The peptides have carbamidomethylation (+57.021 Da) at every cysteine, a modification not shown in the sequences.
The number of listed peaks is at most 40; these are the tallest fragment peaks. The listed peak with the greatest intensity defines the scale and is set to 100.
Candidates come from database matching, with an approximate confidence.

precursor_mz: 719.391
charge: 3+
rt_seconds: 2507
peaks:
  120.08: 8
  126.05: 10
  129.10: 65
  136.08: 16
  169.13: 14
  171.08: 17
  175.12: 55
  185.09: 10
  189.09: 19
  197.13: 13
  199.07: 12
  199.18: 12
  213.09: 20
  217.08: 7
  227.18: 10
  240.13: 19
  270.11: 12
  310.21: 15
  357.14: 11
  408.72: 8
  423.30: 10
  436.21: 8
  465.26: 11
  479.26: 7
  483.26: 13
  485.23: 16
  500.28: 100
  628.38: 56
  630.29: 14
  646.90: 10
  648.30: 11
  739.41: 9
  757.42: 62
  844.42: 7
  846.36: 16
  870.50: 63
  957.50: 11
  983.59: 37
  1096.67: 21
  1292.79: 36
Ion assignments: 175.12 [y1 +R]; 500.28 [y4 +PLD]; 628.38 [y5 +K]; 757.42 [y6 +E]; 870.50 [y7 +L]; 983.59 [y8 +L]; 1096.67 [y9 +L]; 1292.79 [y11 +PV]; 646.90 [y11^2]; 217.08 [b2 +ES]; 483.26 [y4-NH3]; 739.41 [y6-H2O]; 199.07 [b2-H2O]; 846.36 [b8-H2O]; 189.09 [a2]; 169.13 [internal-PV-CO]; 185.09 [internal-SP]; 197.13 [internal-PV]; 199.18 [internal-LL-CO]; 213.09 [internal-PD]; 227.18 [internal-LL]; 270.11 [internal-PDG]; 310.21 [internal-PVL]; 357.14 [internal-SPDG]; 423.30 [internal-PVLL]; 485.23 [internal-PDGSK]; 648.30 [internal-PDGSKY]; 136.08 [immonium Y]
First choice: ESPDGSKYPVLLLEKPLDR - 0.99
Calculated monoisotopic mass: 2155.1525 Da
Bonds covered: 9 of 18
Observed mass: 2155.151 Da
Stretches of unproven order: E1-S2, P3-Y8, P9-V10, P16-D18

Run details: Recorded for this sample: run type: standard. Spectra were acquired by HCD fragmentation. The sample consists of synthetic peptides.